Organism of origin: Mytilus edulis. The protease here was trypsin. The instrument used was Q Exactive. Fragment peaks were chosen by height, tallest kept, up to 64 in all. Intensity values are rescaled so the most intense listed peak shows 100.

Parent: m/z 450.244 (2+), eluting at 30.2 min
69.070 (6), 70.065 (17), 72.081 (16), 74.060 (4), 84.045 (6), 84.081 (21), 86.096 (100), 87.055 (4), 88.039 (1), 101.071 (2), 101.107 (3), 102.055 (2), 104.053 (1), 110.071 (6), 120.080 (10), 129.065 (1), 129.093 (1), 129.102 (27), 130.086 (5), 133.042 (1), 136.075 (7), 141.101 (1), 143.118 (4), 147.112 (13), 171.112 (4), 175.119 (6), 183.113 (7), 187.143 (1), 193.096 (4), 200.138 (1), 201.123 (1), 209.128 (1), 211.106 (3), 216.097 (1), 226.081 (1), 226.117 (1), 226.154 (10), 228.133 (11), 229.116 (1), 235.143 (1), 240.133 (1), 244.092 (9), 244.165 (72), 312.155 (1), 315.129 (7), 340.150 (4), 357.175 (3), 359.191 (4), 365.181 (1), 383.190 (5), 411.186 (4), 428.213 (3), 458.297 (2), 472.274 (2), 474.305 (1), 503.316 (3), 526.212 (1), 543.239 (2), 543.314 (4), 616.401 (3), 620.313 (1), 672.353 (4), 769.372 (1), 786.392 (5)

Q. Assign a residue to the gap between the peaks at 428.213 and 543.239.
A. That is a gap of 115.026, so it matches aspartate (D) (residue mass 115.027).

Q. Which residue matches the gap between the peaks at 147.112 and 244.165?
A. The step is 97.053; proline (P) has residue mass 97.053 and matches it.

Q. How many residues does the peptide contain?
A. The peptide has 8 residues.

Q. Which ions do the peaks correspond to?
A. 147.112 = y1 +K; 244.165 = y2 +P; 472.274 = y4 +DI; 428.213 = b4; 543.239 = b5 +D; 129.102 = y1-H2O; 130.086 = y1-NH3; 226.154 = y2-H2O; 411.186 = b4-NH3; 526.212 = b5-NH3; 201.123 = int. DI-CO; 229.116 = int. DI; 70.065 = imm. P; 84.081 = imm. K-NH3; 86.096 = imm. L/I; 88.039 = imm. D; 101.107 = imm. K

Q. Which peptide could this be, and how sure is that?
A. SPDKDIPK
ID confidence: probable, 95%

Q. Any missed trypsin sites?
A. Missed cleavage count: 1; located after K4.